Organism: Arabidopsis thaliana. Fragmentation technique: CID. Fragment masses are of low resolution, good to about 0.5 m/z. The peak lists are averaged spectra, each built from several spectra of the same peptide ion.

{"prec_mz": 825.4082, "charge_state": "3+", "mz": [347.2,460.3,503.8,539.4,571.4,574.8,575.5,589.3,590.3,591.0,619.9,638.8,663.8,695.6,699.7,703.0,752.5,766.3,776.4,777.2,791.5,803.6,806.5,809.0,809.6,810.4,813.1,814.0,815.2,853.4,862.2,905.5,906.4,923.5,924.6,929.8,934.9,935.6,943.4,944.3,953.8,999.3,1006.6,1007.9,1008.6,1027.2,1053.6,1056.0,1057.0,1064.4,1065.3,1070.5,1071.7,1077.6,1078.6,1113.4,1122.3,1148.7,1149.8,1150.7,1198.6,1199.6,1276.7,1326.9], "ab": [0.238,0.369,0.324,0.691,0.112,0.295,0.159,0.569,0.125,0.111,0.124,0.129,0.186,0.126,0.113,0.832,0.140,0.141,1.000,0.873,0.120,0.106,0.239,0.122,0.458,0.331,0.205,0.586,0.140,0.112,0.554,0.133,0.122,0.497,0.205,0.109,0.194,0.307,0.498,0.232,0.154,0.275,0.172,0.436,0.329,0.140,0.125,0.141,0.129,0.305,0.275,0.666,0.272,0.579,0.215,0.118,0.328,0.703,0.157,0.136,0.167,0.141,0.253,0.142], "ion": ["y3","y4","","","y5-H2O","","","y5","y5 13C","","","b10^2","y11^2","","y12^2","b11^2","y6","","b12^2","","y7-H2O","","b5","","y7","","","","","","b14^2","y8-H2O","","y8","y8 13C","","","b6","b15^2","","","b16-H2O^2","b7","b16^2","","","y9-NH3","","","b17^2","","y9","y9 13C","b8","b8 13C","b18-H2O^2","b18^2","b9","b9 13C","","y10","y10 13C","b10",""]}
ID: (itraq8)-SVSEVEAAAQQFNGYELDGR, firm
Molecular formula: C99[13C]7H164N29[15N]O38; Share of listed intensity explained: 64%; Protein: RNA-binding protein CP29B, chloroplastic (CP29B, Q9ZUU4); Protein positions: 141-160; Protein's organism: Arabidopsis thaliana